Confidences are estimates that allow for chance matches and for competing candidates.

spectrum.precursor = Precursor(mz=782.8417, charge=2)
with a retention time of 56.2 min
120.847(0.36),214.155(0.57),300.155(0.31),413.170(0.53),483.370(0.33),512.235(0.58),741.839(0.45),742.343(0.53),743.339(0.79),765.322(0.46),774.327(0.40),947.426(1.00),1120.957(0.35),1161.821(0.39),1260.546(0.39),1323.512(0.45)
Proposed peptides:
#1 QLNDM(ox)GFYEFER - toss-up, 60%
#2 none of these - toss-up, 40%
Measured neutral mass: 1563.669 Da
Peak assignments: 214.16 a2; 743.34 y5; 774.33 precursor-17^2; 947.43 y7; 1323.51 y10

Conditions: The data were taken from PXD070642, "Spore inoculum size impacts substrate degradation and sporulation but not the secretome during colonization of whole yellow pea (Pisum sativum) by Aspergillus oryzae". Species listed for the study: Lathyrus oleraceus and Aspergillus oryzae RIB40. Sample conditions: material: aqueous extract of colonized pea; time: 7 days; medium: whole yellow pea (solid-state fermentation). The enzyme used for digestion was trypsin. Analysis was carried out on Orbitrap Exploris 480.